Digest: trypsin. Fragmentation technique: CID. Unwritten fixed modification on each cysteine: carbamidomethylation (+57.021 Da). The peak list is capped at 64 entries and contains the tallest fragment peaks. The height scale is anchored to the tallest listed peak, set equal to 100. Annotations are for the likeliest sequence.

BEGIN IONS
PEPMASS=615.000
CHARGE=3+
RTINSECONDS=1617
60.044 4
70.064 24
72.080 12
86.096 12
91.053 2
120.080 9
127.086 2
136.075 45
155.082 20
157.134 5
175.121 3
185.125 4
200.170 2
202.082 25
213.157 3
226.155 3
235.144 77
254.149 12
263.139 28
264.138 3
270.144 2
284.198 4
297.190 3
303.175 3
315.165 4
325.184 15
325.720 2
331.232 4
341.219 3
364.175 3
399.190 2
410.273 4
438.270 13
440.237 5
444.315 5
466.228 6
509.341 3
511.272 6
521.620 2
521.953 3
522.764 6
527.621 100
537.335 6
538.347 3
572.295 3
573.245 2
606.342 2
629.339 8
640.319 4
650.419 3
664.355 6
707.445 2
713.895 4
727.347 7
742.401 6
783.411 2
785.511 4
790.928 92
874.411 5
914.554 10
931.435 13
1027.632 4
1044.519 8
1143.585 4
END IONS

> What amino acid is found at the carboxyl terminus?
Arginine [R].

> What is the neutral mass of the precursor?
The value is 1841.978 Da, the product of (m/z − 1.00728) and 3.

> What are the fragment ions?
527.621 -> y15^3, 790.928 -> y15^2, 235.144 -> a2, 136.075 -> imm Y, 263.139 -> b2, 70.064 -> imm P, 155.082 -> internal-PG, 325.184 -> internal-PGVA, 931.435 -> y8, 438.270 -> internal-PGVAL, 72.080 -> imm V, 254.149 -> internal-VPG, 86.096 -> imm L/I, 120.080 -> imm F, 1044.519 -> y9, 727.347 -> y6, 466.228 -> y8^2, 537.335 -> internal-PGVALV, 664.355 -> y12^2, 522.764 -> y9^2, 742.401 -> y14^2, 511.272 -> y4, 440.237 -> y3, 874.411 -> y7, 284.198 -> internal-VAL, 713.895 -> y13^2, 640.319 -> y5, 1143.585 -> y10, 60.044 -> imm S, 303.175 -> y2, 341.219 -> internal-GVAL, 364.175 -> y6^2, 213.157 -> internal-LV, 175.121 -> y1, 572.295 -> y10^2, 127.086 -> internal-PG-CO

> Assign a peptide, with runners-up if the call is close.
YVPGVALVLGFSEAHQR
How sure: firm
Likely also present: SNIEEVLLALK [z=2] - 202.082 -> b2, 315.165 -> b3, 331.232 -> y3, 444.315 -> y4, 573.245 -> b5, 785.511 -> y7, 914.554 -> y8, 1027.632 -> y9